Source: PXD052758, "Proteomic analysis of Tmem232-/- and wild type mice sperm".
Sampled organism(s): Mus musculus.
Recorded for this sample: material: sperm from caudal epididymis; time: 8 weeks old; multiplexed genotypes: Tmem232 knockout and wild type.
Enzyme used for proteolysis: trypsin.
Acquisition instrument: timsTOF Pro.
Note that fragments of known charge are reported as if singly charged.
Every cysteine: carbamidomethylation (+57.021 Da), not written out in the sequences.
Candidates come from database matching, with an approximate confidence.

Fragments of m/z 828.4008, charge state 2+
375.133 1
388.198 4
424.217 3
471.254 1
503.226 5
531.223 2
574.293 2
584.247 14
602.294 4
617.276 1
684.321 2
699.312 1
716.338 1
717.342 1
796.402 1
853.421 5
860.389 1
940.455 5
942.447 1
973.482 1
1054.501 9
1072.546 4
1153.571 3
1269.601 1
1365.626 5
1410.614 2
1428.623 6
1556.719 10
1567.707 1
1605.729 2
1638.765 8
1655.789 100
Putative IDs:
  VKCDVNSGLVCYNK: confident
Chemical formula: C69H114N20O23S2
Monoisotopic mass: 1654.7807 Da
Intensity explained: 87%
Cleavages seen: 11 of 13
Protein match: Mucin-2 (Muc5b, E9Q5I3)
Taxon: Mus musculus
Observed mass: 1654.787 Da
Interpreted peaks: y3 = 424.217 | y4 = 584.247 | y6 = 796.402 | y7 = 853.421 | y8 = 940.455 | y9 = 1054.501 | y10 = 1153.571 | y12 = 1428.623 | y13 = 1556.719 | b3 = 388.198 | b4 = 503.226 | b5 = 602.294 | b6 = 716.338 | b8 = 860.389 | b9 = 973.482 | b10 = 1072.546 | y12-H2O = 1410.614 | b6-NH3 = 699.312 | precursor = 1655.789 | internal CDV = 375.133